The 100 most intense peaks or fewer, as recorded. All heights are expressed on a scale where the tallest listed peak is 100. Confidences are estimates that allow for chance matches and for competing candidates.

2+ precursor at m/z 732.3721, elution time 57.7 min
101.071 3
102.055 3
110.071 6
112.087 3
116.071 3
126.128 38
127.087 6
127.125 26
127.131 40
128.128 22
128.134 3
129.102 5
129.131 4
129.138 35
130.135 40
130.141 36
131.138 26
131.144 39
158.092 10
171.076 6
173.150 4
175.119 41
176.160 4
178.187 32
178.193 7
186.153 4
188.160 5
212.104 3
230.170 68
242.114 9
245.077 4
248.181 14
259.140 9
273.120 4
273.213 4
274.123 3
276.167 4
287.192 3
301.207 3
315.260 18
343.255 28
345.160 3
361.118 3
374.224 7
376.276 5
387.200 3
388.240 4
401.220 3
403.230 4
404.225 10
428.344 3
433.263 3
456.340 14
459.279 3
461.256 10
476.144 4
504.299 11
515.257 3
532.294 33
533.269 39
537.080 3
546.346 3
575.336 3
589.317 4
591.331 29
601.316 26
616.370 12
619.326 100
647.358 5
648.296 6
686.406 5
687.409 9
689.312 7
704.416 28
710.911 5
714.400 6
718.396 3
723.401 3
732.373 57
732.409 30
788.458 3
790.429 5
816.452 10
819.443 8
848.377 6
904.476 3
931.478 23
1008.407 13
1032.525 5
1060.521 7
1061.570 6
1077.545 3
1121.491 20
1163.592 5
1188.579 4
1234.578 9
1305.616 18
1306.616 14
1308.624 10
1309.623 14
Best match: (+229.16)-LLC(+57.02)AEDEQTR
Match probability: 0.99
Monoisotopic mass: 1462.7289 Da | Intensity explained: 57% | Bonds covered: 9 of 9 | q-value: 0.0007 | Measured neutral mass: 1462.730 Da | Residues the ladder does not order: none
Annotation:
- 101.071: Q immonium
- 102.055: E immonium
- 112.087: R-NH3 immonium
- 126.128: reporter ion
- 127.125: reporter ion
- 127.131: reporter ion
- 128.128: reporter ion
- 128.134: reporter ion
- 129.131: reporter ion
- 129.138: reporter ion
- 130.135: reporter ion
- 130.141: reporter ion
- 131.138: reporter ion
- 131.144: reporter ion
- 158.092: y1-NH3
- 175.119: y1
- 230.170: intact tag
- 259.140: y2-NH3
- 276.167: y2
- 315.260: a1
- 343.255: b1
- 345.160: internal LC(+57.02)A
- 361.118: internal C(+57.02)AE
- 387.200: y3-NH3
- 404.225: y3
- 428.344: a2
- 456.340: b2
- 476.144: internal C(+57.02)AED
- 515.257: y4-H2O
- 533.269: y4
- 616.370: b3
- 648.296: y5
- 687.409: b4
- 732.373: p++
- 788.458: a5
- 816.452: b5
- 848.377: y7
- 931.478: b6
- 1008.407: y8
- 1032.525: a7
- 1060.521: b7
- 1121.491: y9
- 1188.579: b8
Likely interfering peptide: (+229.16)-ASATSATLELDR, 2+, precursor 732.40. Ions: b2 388.240, y3 403.230, b3 459.279, b5 647.358, b6 718.396, b7 819.443, y8 904.476, b9 1061.570, y11 1163.592

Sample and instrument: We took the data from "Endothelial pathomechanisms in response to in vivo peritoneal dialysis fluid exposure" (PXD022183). Material from Homo sapiens was analysed. Digested with trypsin. How were the spectra acquired? On Q Exactive, using HCD.